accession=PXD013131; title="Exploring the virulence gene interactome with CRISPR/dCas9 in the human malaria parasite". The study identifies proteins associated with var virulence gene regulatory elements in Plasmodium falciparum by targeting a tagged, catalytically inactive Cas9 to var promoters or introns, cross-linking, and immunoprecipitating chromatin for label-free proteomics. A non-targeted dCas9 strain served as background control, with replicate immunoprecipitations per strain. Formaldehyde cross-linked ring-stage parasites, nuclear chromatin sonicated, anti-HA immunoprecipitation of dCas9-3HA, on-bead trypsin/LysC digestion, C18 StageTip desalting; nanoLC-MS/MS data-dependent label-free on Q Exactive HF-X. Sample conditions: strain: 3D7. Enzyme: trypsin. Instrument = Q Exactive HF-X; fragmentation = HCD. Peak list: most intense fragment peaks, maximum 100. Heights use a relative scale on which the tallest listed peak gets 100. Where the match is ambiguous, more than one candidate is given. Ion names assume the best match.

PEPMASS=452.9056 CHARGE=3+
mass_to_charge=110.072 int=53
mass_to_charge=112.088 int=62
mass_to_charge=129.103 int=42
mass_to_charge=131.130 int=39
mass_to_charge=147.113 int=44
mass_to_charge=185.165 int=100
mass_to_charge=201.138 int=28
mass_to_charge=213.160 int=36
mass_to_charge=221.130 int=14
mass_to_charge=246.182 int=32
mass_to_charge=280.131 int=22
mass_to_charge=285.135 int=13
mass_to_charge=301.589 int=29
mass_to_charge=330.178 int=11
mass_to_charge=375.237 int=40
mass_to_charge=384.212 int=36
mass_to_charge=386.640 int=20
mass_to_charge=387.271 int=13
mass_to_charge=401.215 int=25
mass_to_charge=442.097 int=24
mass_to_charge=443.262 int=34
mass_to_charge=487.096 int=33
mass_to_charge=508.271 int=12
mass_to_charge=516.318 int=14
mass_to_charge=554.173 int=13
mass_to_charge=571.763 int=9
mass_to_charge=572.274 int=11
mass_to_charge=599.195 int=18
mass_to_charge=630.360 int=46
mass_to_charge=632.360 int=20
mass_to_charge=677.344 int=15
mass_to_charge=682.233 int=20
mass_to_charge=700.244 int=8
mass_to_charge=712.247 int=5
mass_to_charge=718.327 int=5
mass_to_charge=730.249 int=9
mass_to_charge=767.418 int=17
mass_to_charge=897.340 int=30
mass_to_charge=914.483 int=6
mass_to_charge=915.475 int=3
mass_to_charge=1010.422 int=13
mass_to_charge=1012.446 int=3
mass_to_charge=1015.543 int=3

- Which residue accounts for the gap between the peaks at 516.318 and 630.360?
  Gap: 114.042 | Match: asparagine (N) | Residue mass: 114.043

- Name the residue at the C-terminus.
  Arginine, i.e. R.

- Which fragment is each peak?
  - y3 +VLR, 387.271
- y4 +E, 516.318
- y5 +N, 630.360
- y6 +H, 767.418
- y6^2, 384.212
- y7 +F, 914.483
- y8 +T, 1015.543
- y8^2, 508.271
- b5-18, 572.274
- imm H, 110.072
- imm R-17, 112.088

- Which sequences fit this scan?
  QNVTFHNEVLR
Confidence: very high, 99%

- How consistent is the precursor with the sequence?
  The m/z calculates to 452.9055, so the error is +0.3 ppm.

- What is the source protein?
  DnaJ protein, putative (PF3D7_0629200, C6KTC7), residues 329 to 339.

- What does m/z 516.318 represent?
  Assignment for m/z 516.318: y4, i.e. the last 4 residues (EVLR), charge 1+.